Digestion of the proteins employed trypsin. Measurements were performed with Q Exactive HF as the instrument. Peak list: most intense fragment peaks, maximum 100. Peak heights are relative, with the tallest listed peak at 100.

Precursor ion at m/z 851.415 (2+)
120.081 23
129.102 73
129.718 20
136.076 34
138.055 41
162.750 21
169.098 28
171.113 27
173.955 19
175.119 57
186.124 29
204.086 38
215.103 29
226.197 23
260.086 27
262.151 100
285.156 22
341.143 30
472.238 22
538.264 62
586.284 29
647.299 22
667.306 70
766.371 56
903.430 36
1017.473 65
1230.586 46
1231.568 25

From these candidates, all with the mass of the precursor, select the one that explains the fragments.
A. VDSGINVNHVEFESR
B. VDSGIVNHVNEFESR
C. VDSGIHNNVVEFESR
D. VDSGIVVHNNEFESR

A, peptide VDSGINVNHVEFESR. b and y ions that find a matching peak: 11 for A, 8 for B, 8 for C and 7 for D.

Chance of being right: 99%
Explained peaks: 175.119 y1+; 262.151 y2+; 538.264 y4+; 667.306 y5+; 766.371 y6+; 903.430 y7+; 1017.473 y8+; 1230.586 y10+; 215.103 b2+; 472.238 b5+; 586.284 b6+; 341.143 b4-H2O+; 171.113 internal-GI; 260.086 internal-DSG; 285.156 internal-GIN; 120.081 imm(F)